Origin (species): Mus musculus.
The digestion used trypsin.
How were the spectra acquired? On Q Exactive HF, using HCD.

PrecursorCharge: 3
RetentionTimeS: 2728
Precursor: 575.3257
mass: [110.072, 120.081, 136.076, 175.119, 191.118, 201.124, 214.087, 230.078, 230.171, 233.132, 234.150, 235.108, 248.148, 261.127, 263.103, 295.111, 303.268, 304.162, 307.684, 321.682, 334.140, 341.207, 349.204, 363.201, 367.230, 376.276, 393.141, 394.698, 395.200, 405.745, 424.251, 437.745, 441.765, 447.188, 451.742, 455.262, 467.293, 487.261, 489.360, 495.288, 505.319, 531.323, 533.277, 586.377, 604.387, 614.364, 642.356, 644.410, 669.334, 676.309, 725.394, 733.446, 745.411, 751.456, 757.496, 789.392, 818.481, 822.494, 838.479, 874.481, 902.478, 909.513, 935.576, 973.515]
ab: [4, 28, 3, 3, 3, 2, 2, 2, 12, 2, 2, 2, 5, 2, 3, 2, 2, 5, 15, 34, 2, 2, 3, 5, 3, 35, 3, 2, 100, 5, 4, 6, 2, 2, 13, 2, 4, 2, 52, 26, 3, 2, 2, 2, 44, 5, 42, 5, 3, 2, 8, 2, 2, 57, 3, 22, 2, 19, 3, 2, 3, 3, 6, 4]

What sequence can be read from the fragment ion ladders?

Precursor neutral mass is 1722.955 Da (m/z 575.3257, charge state 3+).

y series read C-terminus first; origin at water plus a proton (19.018):
y1 376.276: +357.258 = K(+229.16)
y2 489.360: +113.084 = L/I
y3 604.387: +115.027 = D
y4 751.456: +147.069 = F
y5 822.494: +71.038 = A
y6 935.576: +113.082 = L/I
MH+ minus the last y ion: 788.39 = unidentified residues

Beginning at a proton (1.007), read the b ions from the N-terminus:
b1 367.230: +366.223 = H with the terminal +229.16
b2 424.251: +57.021 = G
b3 495.288: +71.037 = A
b4 642.356: +147.068 = F
b5 789.392: +147.036 = M(+15.99)
b6 902.478: +113.086 = L/I
b7 973.515: +71.037 = A

The peptide comes out as (+229.16)-HGAFM(+15.99)LAFDLK(+229.16), calculated mass 1722.953 Da. Telling L from I takes more than these masses.

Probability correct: 99%
Fragment matches: 110.07: Imm-H, 120.08: Imm-F, 230.17: whole tag, 233.13: internal-M(+15.99)L-CO, 235.11: internal-FD-CO, 248.15: b3²⁺, 261.13: internal-M(+15.99)L, 263.10: internal-FD, 295.11: internal-FM(+15.99), 321.68: b4²⁺, 334.14: internal-AFD, 367.23: b1, 376.28: y1, 395.20: b5²⁺, 424.25: b2, 451.74: b6²⁺, 467.29: a3, 487.26: b7²⁺, 489.36: y2, 495.29: b3, 586.38: y3-H2O, 604.39: y3, 614.36: a4, 642.36: b4, 725.39: b5-CH4SO, 733.45: y4-H2O, 751.46: y4, 789.39: b5, 822.49: y5, 838.48: b6-CH4SO, 874.48: a6, 902.48: b6, 909.51: b7-CH4SO, 935.58: y6, 973.52: b7